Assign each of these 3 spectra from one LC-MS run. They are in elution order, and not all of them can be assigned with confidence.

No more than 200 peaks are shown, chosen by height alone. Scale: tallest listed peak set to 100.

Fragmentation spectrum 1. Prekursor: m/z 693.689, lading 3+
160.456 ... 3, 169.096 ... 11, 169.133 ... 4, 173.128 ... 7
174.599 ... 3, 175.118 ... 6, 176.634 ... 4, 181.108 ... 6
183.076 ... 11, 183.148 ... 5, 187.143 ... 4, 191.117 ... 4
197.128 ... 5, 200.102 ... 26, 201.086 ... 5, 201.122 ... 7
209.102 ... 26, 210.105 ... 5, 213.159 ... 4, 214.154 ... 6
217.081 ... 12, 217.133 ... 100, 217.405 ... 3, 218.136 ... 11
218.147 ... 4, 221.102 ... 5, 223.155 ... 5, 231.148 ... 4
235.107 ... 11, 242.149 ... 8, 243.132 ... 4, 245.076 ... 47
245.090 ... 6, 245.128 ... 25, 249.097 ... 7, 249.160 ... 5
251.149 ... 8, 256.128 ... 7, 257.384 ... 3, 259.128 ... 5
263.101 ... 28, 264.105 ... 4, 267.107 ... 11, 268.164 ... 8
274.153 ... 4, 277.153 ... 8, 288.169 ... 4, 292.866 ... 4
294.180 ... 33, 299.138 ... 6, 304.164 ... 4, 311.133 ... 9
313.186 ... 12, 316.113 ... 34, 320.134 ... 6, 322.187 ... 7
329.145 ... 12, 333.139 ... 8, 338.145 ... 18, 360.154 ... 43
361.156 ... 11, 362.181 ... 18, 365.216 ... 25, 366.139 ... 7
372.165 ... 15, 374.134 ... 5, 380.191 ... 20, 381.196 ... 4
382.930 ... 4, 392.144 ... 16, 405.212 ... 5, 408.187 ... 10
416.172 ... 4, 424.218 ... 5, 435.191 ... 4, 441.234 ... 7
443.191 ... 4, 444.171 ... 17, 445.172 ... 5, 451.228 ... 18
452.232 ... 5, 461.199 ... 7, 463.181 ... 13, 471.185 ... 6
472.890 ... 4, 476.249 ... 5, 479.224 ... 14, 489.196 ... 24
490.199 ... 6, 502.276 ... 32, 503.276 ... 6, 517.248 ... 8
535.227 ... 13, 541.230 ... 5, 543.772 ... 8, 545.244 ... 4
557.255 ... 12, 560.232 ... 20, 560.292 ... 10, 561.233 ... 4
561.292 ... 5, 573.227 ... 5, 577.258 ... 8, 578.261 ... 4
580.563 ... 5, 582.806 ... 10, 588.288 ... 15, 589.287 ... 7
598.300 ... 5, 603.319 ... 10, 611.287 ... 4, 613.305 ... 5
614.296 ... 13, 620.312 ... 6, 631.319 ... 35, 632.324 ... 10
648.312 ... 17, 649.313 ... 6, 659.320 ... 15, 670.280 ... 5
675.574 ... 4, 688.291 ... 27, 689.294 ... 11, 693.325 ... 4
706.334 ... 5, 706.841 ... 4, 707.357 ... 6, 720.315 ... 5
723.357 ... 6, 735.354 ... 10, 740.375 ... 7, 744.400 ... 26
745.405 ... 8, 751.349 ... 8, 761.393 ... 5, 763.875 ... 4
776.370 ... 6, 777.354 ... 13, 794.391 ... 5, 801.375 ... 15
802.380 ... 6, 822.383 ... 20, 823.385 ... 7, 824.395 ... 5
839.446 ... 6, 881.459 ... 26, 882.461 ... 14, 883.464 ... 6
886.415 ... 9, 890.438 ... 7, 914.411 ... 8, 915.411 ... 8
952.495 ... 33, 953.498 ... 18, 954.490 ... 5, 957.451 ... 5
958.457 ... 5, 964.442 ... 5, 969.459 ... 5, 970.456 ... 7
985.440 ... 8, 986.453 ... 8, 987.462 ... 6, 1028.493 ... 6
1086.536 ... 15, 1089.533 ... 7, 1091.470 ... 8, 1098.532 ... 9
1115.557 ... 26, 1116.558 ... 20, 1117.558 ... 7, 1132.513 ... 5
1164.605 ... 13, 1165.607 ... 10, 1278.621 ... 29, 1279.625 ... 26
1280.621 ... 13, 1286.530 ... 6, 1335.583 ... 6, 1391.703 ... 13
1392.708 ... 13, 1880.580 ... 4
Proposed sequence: SISPAVLSC[+57.0215]PLDVHSGNVAR
ID confidence: 0.90
Bonds covered: 7 of 19
Precursor neutral mass: 2078.045 Da
Peak annotations: 362.181 = y7-NH3^2; 1164.605 = y11; 603.319 = y6; 1165.607 = y11 M+1; 582.806 = y11^2; 173.128 = a2; 740.375 = y7; 201.122 = b2; 723.357 = y7-NH3; 175.118 = y1; 839.446 = y8; 706.334 = y13^2; 706.841 = y13^2 M+1

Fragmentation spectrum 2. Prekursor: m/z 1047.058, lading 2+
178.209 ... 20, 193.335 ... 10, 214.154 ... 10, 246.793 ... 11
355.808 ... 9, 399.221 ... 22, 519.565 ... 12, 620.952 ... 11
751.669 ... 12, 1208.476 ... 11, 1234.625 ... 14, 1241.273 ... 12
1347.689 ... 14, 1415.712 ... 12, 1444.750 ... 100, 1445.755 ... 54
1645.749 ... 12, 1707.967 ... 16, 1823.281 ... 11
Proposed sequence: AVIDLHPLGEGTVMPFQLR
ID confidence: 0.60
Competing matches: anything else 0.40
Precursor neutral mass: 2092.101 Da
Peak annotations: 1444.750 = y13; 1445.755 = y13 M+1; 399.221 = b4; 1347.689 = y12; 1234.625 = y11; 1415.712 = b14-H2O

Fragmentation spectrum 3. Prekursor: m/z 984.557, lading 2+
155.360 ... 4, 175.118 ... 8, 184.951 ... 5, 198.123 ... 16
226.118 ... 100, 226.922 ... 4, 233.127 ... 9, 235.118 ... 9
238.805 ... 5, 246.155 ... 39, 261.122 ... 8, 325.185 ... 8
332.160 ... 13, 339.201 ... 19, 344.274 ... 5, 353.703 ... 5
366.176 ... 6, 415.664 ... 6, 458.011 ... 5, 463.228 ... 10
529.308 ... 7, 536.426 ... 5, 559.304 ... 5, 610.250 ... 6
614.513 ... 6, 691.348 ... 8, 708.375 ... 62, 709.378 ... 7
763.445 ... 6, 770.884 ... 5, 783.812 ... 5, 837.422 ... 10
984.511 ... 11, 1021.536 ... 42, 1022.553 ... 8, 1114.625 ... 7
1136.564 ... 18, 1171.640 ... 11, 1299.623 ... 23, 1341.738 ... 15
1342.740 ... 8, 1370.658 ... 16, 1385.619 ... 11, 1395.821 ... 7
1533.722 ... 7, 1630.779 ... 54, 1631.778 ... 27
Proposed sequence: LSELAIGIGPFVIEPAVSR
ID confidence: 0.90
Bonds covered: 6 of 18
Precursor neutral mass: 1967.099 Da
Peak annotations: 1341.738 = y13; 1171.640 = y11; 1342.740 = y13 M+1; 175.118 = y1; 1114.625 = y10; 529.308 = y5; 763.445 = y15^2

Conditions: Material from Flavobacterium johnsoniae UW101 was analysed. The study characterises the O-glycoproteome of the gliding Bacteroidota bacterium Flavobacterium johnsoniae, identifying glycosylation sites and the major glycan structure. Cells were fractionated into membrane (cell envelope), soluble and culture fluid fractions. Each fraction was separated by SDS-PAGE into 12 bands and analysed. Experimental condition: strain: UW101; material: soluble fraction; extract: SDS-PAGE gel bands, trypsin digest. Digestion of the proteins employed trypsin. These spectra were measured on Orbitrap Fusion Lumos.